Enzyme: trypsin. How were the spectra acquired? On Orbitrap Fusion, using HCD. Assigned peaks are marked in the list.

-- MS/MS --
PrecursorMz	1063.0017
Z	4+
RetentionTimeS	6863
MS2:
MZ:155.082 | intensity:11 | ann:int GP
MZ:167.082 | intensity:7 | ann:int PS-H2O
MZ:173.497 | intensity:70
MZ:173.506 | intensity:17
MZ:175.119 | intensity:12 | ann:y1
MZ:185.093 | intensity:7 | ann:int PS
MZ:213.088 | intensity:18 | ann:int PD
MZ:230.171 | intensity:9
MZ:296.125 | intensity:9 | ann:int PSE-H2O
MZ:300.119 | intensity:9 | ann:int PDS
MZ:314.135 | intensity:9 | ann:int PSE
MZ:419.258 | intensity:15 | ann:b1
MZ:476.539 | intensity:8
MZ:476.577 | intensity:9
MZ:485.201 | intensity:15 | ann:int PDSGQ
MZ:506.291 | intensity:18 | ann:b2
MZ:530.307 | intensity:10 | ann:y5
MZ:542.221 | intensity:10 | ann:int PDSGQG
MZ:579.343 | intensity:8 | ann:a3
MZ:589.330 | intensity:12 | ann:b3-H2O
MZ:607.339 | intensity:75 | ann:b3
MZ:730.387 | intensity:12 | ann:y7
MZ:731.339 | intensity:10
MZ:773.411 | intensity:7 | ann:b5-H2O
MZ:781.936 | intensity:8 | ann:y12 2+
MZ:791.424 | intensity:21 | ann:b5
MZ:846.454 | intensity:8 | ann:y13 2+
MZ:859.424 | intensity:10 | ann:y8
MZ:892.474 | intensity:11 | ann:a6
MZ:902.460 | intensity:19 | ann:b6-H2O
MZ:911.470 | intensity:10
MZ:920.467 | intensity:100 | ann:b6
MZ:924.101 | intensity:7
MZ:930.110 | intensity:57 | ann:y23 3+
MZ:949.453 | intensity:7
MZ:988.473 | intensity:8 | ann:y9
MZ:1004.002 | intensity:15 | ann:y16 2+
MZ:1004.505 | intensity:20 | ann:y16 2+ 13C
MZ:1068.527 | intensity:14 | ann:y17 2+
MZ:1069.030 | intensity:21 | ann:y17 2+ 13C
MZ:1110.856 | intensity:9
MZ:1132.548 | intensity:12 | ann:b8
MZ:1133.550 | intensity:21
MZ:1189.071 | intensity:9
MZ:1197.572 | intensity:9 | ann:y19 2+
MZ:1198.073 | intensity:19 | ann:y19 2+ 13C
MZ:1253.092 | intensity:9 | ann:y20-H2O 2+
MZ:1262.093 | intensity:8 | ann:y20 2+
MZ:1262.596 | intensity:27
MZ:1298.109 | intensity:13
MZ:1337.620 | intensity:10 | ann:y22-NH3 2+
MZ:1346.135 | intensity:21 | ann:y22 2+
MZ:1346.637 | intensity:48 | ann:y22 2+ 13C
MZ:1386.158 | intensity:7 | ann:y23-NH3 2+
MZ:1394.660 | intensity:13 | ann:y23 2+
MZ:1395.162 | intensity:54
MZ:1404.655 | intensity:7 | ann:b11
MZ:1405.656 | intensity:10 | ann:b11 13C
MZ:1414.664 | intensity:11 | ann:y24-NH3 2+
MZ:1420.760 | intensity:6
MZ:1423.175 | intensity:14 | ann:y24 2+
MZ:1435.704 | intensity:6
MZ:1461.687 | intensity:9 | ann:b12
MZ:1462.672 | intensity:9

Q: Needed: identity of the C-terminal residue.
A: Arginine (R).

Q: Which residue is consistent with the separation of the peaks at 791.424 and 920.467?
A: A gap of 129.043 fits glutamate (E), residue mass 129.043.

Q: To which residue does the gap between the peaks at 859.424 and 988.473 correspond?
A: Peak-to-peak difference 129.049; matches glutamate (E), residue mass 129.043.

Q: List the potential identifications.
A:
  (+304.21)-NSTPSEPDSGQGPPAEEEEGEEEAAK(+304.21)EEAEAQGVR (almost certain)